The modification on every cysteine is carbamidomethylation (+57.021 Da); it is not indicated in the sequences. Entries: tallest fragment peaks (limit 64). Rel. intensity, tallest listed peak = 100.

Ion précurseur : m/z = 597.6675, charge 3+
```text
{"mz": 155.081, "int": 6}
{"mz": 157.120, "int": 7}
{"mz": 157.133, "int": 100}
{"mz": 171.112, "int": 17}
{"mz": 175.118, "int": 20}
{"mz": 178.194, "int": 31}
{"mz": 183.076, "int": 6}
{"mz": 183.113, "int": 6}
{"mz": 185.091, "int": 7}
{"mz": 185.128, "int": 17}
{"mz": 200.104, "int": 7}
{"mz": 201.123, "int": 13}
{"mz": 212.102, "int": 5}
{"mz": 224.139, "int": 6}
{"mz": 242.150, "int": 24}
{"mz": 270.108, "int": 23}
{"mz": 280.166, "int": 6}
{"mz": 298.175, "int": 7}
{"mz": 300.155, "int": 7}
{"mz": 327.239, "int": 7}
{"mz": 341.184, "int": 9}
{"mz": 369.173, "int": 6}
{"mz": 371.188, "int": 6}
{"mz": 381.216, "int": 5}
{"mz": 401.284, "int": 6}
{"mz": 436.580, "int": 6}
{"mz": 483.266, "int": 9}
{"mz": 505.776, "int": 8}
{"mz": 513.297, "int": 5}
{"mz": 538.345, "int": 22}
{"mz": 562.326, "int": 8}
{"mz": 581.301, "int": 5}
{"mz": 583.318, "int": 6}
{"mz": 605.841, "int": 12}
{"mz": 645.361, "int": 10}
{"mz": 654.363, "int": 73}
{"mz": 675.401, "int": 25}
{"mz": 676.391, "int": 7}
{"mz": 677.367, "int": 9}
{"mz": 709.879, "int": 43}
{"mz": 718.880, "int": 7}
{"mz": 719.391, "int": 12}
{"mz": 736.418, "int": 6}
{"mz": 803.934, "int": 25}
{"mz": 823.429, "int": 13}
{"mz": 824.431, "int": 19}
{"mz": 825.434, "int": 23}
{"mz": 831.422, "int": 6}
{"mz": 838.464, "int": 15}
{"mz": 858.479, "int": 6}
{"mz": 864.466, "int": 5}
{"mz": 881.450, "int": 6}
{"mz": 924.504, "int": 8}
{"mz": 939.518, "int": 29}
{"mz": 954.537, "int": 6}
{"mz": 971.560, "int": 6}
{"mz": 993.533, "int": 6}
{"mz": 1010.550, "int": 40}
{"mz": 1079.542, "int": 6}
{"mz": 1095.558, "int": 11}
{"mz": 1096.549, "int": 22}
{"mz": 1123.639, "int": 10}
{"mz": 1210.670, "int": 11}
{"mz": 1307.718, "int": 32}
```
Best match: AIGIEPSLATYHHIIR (0.99)
Formula: C82H131N23O22; Mass error: -1.8 ppm; Explained intensity: 65%; From protein: Small ribosomal subunit protein mS39 (PTCD3, Q96EY7); Precursor neutral mass: 1789.981 Da; Order not fixed by the main ion series: A1-I2
Annotated peaks:
| m/z | ion |
|---|---|
| 157.133 | a2 |
| 171.112 | internal-IG |
| 175.118 | y1 |
| 183.113 | internal-SL-H2O |
| 185.091 | internal-PS |
| 185.128 | b2 |
| 201.123 | internal-SL |
| 224.139 | b3-H2O |
| 242.150 | b3 |
| 280.166 | internal-PSL-H2O |
| 298.175 | internal-PSL |
| 300.155 | internal-GIE |
| 401.284 | y3 |
| 505.776 | y8(2+) |
| 538.345 | y4 |
| 562.326 | y9(2+) |
| 605.841 | y10(2+) |
| 645.361 | y11-H2O(2+) |
| 654.363 | y11(2+) |
| 675.401 | y5 |
| 709.879 | y12-H2O(2+) |
| 718.880 | y12(2+) |
| 803.934 | y14(2+) |
| 838.464 | y6 |
| 939.518 | y7 |
| 993.533 | y8-NH3 |
| 1010.550 | y8 |
| 1123.639 | y9 |
| 1210.670 | y10 |
| 1307.718 | y11 |

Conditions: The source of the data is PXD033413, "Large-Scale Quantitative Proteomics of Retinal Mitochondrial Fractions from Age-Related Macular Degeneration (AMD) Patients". Sample from Homo sapiens. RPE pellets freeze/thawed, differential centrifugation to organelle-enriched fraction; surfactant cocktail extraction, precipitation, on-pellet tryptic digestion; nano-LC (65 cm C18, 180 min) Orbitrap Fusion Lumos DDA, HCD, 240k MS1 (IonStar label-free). Sample details: material: retinal pigment epithelium, organelle-enriched fraction; clinical group: early AMD (Minnesota Grading System stage 2). Protease: trypsin. Instrument: Orbitrap Fusion Lumos.